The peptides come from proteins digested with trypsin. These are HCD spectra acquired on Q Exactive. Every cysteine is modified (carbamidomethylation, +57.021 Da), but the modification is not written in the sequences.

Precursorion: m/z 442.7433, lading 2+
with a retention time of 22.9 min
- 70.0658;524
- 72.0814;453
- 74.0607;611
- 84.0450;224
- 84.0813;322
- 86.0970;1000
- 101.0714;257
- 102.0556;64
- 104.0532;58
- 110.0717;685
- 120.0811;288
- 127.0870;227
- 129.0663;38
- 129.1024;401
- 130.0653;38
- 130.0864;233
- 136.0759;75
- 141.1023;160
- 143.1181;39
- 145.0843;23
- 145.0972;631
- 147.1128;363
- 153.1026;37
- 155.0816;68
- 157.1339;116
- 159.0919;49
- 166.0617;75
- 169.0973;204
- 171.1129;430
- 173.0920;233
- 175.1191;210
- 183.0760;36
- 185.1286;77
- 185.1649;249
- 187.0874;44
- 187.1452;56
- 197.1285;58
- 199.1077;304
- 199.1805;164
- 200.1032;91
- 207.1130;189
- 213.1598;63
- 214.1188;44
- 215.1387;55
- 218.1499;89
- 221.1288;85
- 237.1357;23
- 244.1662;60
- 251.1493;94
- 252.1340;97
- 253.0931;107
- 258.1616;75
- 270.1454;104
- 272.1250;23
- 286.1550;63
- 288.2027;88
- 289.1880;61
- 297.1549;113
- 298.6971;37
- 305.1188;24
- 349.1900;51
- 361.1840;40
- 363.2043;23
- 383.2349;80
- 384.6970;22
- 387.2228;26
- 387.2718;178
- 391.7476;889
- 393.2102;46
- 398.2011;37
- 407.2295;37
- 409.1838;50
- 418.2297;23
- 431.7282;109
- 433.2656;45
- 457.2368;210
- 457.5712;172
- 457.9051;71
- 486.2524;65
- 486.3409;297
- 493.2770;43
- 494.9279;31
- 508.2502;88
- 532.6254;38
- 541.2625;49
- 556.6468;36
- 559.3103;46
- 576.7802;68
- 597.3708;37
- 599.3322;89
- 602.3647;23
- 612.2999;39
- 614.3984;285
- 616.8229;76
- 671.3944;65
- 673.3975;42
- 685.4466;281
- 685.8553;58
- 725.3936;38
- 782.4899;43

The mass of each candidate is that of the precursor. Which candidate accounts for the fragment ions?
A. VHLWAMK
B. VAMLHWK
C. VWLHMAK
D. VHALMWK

VWLHMAK, choice C. b and y ions that find a matching peak: 4 for A, 3 for B, 7 for C and 3 for D.

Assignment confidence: secure, 99%
Marked peaks:
imm. V 72.0814
imm. K-NH3 84.0813
imm. L/I 86.0970
imm. M 104.0532
imm. H 110.0717
y1-H2O 129.1024
y1-NH3 130.0864
y1 147.1128
imm. W 159.0919
y2 218.1499
a2 258.1616
b2 286.1550
y3 349.1900
y6-NH3 2+ 384.6970
y6 2+ 393.2102
y4 486.2524
y5 599.3322
Further peaks fit a co-eluting peptide: TPAQVVLR (2+, m/z 442.27): y1 175.1191, b2 199.1077, b3 270.1454, y2 288.2027, y3 387.2718, b4 398.2011, y4 486.3409, y5 614.3984, y7 782.4899